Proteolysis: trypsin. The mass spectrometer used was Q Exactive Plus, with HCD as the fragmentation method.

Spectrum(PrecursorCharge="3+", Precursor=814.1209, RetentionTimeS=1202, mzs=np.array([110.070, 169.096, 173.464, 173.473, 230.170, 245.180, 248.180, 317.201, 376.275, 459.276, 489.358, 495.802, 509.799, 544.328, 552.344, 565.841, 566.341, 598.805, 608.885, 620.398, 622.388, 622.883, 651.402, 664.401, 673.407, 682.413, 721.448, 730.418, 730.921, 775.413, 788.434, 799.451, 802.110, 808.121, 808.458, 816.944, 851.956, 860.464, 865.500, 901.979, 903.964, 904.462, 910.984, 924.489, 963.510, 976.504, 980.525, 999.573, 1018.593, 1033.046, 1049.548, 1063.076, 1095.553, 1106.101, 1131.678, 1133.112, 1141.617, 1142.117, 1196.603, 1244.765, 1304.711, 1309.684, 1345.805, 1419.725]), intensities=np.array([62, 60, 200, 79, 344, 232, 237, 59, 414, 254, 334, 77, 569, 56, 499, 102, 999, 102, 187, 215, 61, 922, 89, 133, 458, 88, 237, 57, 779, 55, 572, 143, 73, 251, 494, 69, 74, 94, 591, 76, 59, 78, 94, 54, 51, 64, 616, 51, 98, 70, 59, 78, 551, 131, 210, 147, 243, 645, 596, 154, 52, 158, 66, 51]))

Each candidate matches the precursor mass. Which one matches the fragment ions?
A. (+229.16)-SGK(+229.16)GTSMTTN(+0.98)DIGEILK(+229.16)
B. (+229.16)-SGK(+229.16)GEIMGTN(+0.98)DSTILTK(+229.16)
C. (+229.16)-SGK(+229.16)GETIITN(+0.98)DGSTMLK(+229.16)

C = (+229.16)-SGK(+229.16)GETIITN(+0.98)DGSTMLK(+229.16).

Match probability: 99%
Labelled peaks: 230.170 tag ion, 245.180 y2++, 317.201 b1, 376.275 y1, 459.276 b5++, 489.358 y2, 509.799 b6++, 544.328 internal K(+229.16)GE, 566.341 b7++, 598.805 y9++, 620.398 y3, 622.883 b8++, 664.401 b9-H2O++, 673.407 b9++, 721.448 y4, 730.921 b10++, 788.434 b11++, 808.121 precursor-H2O+++, 808.458 precursor-H2O+++ isotope, 816.944 b12++, 860.464 b13++, 865.500 y6, 901.979 b14-H2O++, 910.984 b14++, 976.504 b15++, 980.525 y7, 1018.593 b6, 1033.046 b16++, 1095.553 y8, 1131.678 b7, 1196.603 y9, 1244.765 b8, 1309.684 y10, 1345.805 b9